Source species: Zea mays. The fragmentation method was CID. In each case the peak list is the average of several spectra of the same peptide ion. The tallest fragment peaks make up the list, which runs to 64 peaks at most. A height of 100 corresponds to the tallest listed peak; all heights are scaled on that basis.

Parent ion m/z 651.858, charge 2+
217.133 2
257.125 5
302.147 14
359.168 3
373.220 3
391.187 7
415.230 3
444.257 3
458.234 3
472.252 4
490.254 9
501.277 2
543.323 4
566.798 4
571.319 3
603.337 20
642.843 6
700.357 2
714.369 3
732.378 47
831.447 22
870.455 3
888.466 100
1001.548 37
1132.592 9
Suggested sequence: GLMLGVELVTDR
Confidence: confident
Close rivals: none
Molecular formula: C56H99N15O18S; Calculated monoisotopic mass: 1301.7013 Da; Explained intensity: 95%
Matched peaks: y8+ (888.466) | y6+ (732.378) | y9+ (1001.548) | y7+ (831.447) | y5+ (603.337) | b3+ (302.147) | y4+ (490.254) | y10+ (1132.592) | y3+ (391.187) | precursor-H2O++ (642.843) | a6+ (543.323) | b5+ (472.252) | y10++ (566.798) | a5+ (444.257) | b4+ (415.230) | y6-H2O+ (714.369) | y8-H2O+ (870.455) | b6+ (571.319) | y9++ (501.277) | b7+ (700.357)